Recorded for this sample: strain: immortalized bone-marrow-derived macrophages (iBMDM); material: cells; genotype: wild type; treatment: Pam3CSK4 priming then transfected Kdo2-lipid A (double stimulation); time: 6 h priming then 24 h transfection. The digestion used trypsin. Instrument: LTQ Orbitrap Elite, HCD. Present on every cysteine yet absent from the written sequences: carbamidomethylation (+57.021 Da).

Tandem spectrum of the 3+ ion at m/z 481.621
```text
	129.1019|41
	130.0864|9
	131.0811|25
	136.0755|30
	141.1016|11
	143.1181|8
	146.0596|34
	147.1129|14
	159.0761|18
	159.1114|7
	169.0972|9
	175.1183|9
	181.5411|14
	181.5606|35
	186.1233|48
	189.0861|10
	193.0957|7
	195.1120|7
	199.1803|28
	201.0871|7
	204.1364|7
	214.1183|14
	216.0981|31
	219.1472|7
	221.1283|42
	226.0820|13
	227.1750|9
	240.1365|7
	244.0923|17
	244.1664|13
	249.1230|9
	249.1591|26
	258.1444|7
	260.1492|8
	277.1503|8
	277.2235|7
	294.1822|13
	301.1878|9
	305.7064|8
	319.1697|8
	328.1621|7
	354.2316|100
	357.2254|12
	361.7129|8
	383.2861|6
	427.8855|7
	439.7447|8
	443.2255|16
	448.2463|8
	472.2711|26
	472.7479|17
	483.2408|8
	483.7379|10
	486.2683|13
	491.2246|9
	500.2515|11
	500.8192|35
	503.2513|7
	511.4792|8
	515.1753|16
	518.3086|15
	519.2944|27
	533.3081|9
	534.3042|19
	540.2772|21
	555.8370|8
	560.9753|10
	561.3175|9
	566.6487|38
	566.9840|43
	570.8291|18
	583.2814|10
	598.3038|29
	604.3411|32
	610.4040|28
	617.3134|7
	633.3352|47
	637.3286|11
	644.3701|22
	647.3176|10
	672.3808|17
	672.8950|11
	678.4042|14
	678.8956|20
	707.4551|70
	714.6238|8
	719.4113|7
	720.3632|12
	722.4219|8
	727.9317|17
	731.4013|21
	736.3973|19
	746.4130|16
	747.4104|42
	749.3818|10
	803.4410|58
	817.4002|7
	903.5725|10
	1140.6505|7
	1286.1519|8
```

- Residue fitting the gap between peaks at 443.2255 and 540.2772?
  Difference 97.0517, in line with proline (P) (residue mass 97.0528).

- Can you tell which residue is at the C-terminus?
  Lysine [K].

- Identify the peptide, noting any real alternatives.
  VSQQPPVPPLRPK
Posterior probability: 99%

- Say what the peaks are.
  147.11: y1 +K | 244.17: y2 +P | 610.40: y5 +PLR | 305.71: y5++ | 707.46: y6 +P | 354.23: y6++ | 903.57: y8 +PV | 500.82: y9++ +P | 443.23: b4 | 540.28: b5 +P | 637.33: b6 +P | 736.40: b7 +V | 129.10: y1-H2O | 130.09: y1-NH3 | 169.10: b2-H2O | 159.11: a2 | 294.18: int. PPV

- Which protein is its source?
  Lymphocyte cytosolic protein 2 (Lcp2, Q60787), residues 182 to 194 (shared; other genes: 1).

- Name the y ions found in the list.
  y1, y2, y5, y6, y8 and y9.

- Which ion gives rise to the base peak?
  m/z: 354.2316 | Ion: y6++ | Description: the last 6 residues (PPLRPK), charge 2+

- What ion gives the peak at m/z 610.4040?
  You are looking at y5 at m/z 610.4040, which corresponds to the last 5 residues (PLRPK), charge 1+.